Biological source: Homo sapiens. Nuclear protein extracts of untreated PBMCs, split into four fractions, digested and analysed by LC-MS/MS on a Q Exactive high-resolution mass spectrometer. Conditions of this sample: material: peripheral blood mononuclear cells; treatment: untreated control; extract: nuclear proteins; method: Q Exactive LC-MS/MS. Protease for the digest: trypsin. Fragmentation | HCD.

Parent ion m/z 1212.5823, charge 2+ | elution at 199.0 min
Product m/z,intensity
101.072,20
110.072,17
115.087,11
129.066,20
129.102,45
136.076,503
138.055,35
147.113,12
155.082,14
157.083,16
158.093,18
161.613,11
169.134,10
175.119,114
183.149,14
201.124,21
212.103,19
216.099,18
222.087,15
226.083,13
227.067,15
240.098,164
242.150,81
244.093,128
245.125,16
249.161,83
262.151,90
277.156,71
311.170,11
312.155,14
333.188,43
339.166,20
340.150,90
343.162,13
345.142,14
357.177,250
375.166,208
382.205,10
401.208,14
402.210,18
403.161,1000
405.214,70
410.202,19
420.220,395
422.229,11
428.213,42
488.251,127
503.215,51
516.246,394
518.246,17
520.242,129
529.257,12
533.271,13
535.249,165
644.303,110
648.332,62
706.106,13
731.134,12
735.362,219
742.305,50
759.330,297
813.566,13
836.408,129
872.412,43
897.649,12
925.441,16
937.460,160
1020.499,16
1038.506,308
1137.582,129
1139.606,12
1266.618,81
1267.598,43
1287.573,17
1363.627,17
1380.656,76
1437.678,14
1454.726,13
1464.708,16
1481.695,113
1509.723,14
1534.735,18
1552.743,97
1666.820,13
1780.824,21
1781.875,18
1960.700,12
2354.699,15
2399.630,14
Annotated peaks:
  175.12 y1+
  262.15 y2+
  333.19 y3+
  420.22 y4+
  535.25 y5+
  648.33 y6+
  735.36 y7+
  836.41 y8+
  937.46 y9+
  1038.51 y10+
  1137.58 y11+
  1266.62 y12+
  1380.66 y13+
  1481.70 y14+
  1552.74 y15+
  240.10 b2+
  403.16 b3+
  516.25 b4+
  644.30 b5+
  759.33 b6+
  872.41 b7+
  1287.57 b11+
  158.09 y1-NH3+
  245.13 y2-NH3+
  402.21 y4-H2O+
  1020.50 y10-H2O+
  1363.63 y13-NH3+
  1534.74 y15-H2O+
  222.09 b2-H2O+
  742.31 b6-NH3+
  925.44 b8-H2O+
  212.10 a2+
  375.17 a3+
  488.25 a4+
  201.12 internal-VT
  216.10 internal-TN
  242.15 internal-LQ
  244.09 internal-QD
  249.16 internal-YL-CO
  277.16 internal-YL
  343.16 internal-NEV
  345.14 internal-TNE
  357.18 internal-LQD
  405.21 internal-QYL
  428.21 internal-QDLA
  520.24 internal-YLQD
  533.27 internal-QYLQ
  101.07 immonium Q
  136.08 immonium Y
Plausible peptides:
  [-17.0265]-QQYLQDLATNEVTTTSLDSASR (99%)
Modified residues: cyclisation to pyroglutamate on the N-terminus
Formula: C101H162N28O41
Calculated mass: 2423.1452 Da
Error: +2.0 ppm
Matched intensity: 89%
Organism: Homo sapiens